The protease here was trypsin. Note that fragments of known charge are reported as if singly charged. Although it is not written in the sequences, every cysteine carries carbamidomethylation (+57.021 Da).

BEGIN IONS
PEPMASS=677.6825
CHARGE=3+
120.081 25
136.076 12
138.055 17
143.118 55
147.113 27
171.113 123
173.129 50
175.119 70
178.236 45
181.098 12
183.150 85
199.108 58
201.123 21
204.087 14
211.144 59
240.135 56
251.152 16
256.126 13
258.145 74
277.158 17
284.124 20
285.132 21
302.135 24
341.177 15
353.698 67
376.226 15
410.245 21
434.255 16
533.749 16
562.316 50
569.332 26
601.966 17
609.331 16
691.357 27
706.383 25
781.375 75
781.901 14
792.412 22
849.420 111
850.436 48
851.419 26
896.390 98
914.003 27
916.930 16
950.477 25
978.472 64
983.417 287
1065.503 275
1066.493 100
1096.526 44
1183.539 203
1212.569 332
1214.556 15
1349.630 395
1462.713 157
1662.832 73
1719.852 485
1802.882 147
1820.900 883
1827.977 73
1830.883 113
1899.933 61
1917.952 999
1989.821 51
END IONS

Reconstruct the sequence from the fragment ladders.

A neutral mass of 2030.026 Da follows from the precursor at m/z 677.6825 with charge 3+.

Reading from the C-terminal end, the y series starts at water plus a proton (19.018):
y1 175.119: +156.101 = R
y3 434.255: +259.136 = a gap (could be K + M, in either order)
y4 562.316: +128.061 = Q
y5 691.357: +129.041 = E
y6 792.412: +101.055 = T
y7 849.420: +57.008 = G
y8 978.472: +129.052 = E
y9 1065.503: +87.031 = S
y10 1212.569: +147.066 = F
y11 1349.630: +137.061 = H
y12 1462.713: +113.083 = L/I
y14 1662.832: +200.119 = a gap (could be L/I + S, or T + V, in either order)
y15 1719.852: +57.020 = G
y16 1820.900: +101.048 = T
y17 1917.952: +97.052 = P
From the last y ion up to MH+: 113.08 = L/I

b ions read from the N-terminal end; the starting point is a proton (1.007):
b2 211.144: +210.137 = a gap (could be L/I + P, in either order)
b ion 569.332: +358.188 = an unread stretch

Reading, N- to C-terminus: LPTG<gap 200.119>LHFSEGTEQ<gap 259.136>R (unresolved stretches are given as masses). Leu and Ile weigh the same, so both are written L.

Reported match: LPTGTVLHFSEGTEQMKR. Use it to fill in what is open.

TV accounts for the 200.119 gap (calc. 200.116).
MK accounts for the 259.136 gap (calc. 259.135).
The whole peptide comes to 2030.026 Da, against 2030.026 measured.

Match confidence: very strong
Explained peaks:
120.08 → immonium F
171.11 → int PT-CO
173.13 → int TV-CO
175.12 → y1
181.10 → int PT-H2O
183.15 → a2
199.11 → int PT
201.12 → int TV
211.14 → b2
240.14 → int GTV-H2O
251.15 → int LH
258.15 → int GTV
410.25 → b8^2
434.26 → y3
562.32 → y4
569.33 → b6
691.36 → y5
792.41 → y6
849.42 → y7
851.42 → y15-H2O^2
950.48 → y17-H2O^2
978.47 → y8
1065.50 → y9
1212.57 → y10
1349.63 → y11
1462.71 → y12
1662.83 → y14
1719.85 → y15
1802.88 → y16-H2O
1820.90 → y16
1899.93 → y17-H2O
1917.95 → y17